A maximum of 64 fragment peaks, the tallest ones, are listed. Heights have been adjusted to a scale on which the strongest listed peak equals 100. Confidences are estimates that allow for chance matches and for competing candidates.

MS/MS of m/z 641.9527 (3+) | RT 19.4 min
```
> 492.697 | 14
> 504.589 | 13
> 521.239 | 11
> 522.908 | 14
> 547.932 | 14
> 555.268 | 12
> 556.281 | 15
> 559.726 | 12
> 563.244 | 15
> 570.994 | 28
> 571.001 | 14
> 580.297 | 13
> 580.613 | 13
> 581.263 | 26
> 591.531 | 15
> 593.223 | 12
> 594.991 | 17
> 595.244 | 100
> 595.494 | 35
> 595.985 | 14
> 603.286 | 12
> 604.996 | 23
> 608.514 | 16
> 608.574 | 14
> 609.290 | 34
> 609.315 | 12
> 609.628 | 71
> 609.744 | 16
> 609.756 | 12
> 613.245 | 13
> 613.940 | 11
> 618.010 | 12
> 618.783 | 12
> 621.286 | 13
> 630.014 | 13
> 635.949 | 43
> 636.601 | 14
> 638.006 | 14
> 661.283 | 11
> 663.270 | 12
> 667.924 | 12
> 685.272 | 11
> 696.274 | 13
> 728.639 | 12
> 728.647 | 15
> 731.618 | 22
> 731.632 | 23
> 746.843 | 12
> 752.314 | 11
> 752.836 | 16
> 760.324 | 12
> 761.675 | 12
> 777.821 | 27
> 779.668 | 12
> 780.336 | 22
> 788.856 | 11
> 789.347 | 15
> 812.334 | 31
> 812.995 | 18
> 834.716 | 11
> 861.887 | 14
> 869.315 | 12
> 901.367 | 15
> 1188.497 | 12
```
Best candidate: S(+79.97)PYGSRSPFEHSVEHK
Match confidence: unlikely, 25%
Competing matches: SPYGSRS(+79.97)PFEHSVEHK [unlikely, 20%]; SPYGS(+79.97)RSPFEHSVEHK [unlikely, 5%]; none of these [possible, 50%]
Precursor neutral mass: 1922.836 Da
Peak labels (best match):
```
> 492.697 | 14 <unassigned>
> 504.589 | 13 <unassigned>
> 521.239 | 11 <unassigned>
> 522.908 | 14 <unassigned>
> 547.932 | 14 <unassigned>
> 555.268 | 12 <y9²⁺>
> 556.281 | 15 <unassigned>
> 559.726 | 12 <unassigned>
> 563.244 | 15 <unassigned>
> 570.994 | 28 <unassigned>
> 571.001 | 14 <unassigned>
> 580.297 | 13 <unassigned>
> 580.613 | 13 <unassigned>
> 581.263 | 26 <unassigned>
> 591.531 | 15 <unassigned>
> 593.223 | 12 <unassigned>
> 594.991 | 17 <unassigned>
> 595.244 | 100 <unassigned>
> 595.494 | 35 <unassigned>
> 595.985 | 14 <unassigned>
> 603.286 | 12 <unassigned>
> 604.996 | 23 <unassigned>
> 608.514 | 16 <unassigned>
> 608.574 | 14 <unassigned>
> 609.290 | 34 <precursor-H3PO4³⁺>
> 609.315 | 12 <unassigned>
> 609.628 | 71 <precursor-H3PO4³⁺+i>
> 609.744 | 16 <unassigned>
> 609.756 | 12 <unassigned>
> 613.245 | 13 <unassigned>
> 613.940 | 11 <unassigned>
> 618.010 | 12 <unassigned>
> 618.783 | 12 <unassigned>
> 621.286 | 13 <unassigned>
> 630.014 | 13 <unassigned>
> 635.949 | 43 <precursor-H2O³⁺>
> 636.601 | 14 <unassigned>
> 638.006 | 14 <unassigned>
> 661.283 | 11 <unassigned>
> 663.270 | 12 <b11²⁺>
> 667.924 | 12 <unassigned>
> 685.272 | 11 <unassigned>
> 696.274 | 13 <unassigned>
> 728.639 | 12 <unassigned>
> 728.647 | 15 <unassigned>
> 731.618 | 22 <unassigned>
> 731.632 | 23 <unassigned>
> 746.843 | 12 <unassigned>
> 752.314 | 11 <unassigned>
> 752.836 | 16 <unassigned>
> 760.324 | 12 <unassigned>
> 761.675 | 12 <unassigned>
> 777.821 | 27 <unassigned>
> 779.668 | 12 <unassigned>
> 780.336 | 22 <unassigned>
> 788.856 | 11 <unassigned>
> 789.347 | 15 <unassigned>
> 812.334 | 31 <b14-NH3²⁺>
> 812.995 | 18 <unassigned>
> 834.716 | 11 <unassigned>
> 861.887 | 14 <unassigned>
> 869.315 | 12 <unassigned>
> 901.367 | 15 <unassigned>
> 1188.497 | 12 <unassigned>
```

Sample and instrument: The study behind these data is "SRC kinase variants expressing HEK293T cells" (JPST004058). The material is from Homo sapiens. The digest was prepared with trypsin.